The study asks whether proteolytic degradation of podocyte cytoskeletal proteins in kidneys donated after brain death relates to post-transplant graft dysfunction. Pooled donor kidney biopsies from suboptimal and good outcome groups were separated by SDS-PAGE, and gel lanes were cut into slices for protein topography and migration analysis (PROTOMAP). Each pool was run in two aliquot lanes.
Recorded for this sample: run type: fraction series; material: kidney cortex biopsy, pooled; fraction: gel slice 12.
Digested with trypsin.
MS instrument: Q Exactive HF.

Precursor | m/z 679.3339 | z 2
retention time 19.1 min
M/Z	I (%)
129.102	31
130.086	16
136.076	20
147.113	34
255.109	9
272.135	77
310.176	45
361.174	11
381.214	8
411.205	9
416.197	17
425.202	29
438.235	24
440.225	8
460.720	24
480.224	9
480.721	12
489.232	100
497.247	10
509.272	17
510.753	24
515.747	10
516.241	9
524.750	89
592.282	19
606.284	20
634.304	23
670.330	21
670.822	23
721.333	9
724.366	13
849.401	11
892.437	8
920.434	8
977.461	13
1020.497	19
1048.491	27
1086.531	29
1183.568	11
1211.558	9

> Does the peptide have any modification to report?
Negative.

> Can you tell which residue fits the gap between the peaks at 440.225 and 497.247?
With a residue mass of 57.021, glycine (G) matches the gap of 57.022.

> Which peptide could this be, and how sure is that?
- RDPAGHSQAGAYK [high, 99%]

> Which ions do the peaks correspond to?
129.102 is y1-H2O; 130.086 is y1-NH3; 136.076 is immonium Y; 147.113 is y1; 255.109 is b2-NH3; 272.135 is b2; 310.176 is y2; 361.174 is b7^2; 381.214 is y3; 416.197 is b8-H2O^2; 425.202 is b8^2; 438.235 is y4; 440.225 is b4; 460.720 is b9^2; 480.224 is b5-NH3; 480.721 is b10-NH3^2; 489.232 is b10^2; 497.247 is b5; 509.272 is y5; 515.747 is b11-H2O^2; 516.241 is b11-NH3^2; 524.750 is b11^2; 592.282 is y12-H2O^2; 606.284 is b12^2; 634.304 is b6; 670.330 is p-H2O^2; 670.822 is p-NH3^2; 721.333 is b7; 724.366 is y7; 849.401 is b8; 892.437 is a9; 920.434 is b9; 977.461 is b10; 1020.497 is a11; 1048.491 is b11; 1086.531 is y11; 1183.568 is a12; 1211.558 is b12